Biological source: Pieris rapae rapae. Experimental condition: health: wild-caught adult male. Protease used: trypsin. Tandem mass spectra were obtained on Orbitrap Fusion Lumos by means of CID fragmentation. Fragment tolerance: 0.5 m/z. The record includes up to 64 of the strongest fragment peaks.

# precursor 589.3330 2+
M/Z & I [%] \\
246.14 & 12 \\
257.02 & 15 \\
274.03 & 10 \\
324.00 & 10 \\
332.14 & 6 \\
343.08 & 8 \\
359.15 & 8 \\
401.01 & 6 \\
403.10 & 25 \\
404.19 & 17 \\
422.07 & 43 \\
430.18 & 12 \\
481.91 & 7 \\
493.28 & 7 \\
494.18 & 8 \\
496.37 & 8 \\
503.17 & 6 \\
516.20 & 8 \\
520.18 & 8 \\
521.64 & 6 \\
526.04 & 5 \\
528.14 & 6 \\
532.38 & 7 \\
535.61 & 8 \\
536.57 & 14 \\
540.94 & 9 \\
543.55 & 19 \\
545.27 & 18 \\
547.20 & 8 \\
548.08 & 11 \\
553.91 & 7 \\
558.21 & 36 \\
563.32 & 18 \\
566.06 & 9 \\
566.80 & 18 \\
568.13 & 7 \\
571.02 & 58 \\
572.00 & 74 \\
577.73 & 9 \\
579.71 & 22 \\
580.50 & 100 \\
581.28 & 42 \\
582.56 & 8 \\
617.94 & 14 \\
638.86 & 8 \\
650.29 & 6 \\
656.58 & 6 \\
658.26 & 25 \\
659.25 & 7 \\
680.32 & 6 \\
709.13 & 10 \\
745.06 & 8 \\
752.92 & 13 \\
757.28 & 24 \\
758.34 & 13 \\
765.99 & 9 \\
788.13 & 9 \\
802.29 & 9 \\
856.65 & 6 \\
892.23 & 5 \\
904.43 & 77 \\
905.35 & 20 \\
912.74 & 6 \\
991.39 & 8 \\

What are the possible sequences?
1. WSFVDIAIVK (prob. 99%)

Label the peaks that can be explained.
246.14	y2
274.03	b2
359.15	y3
403.10	b3-H2O
430.18	y4
496.37	y9++
520.18	b4
580.50	precursor-H2O++
658.26	y6
659.25	y6 M+1
757.28	y7
758.34	y7 M+1
904.43	y8
905.35	y8 M+1
991.39	y9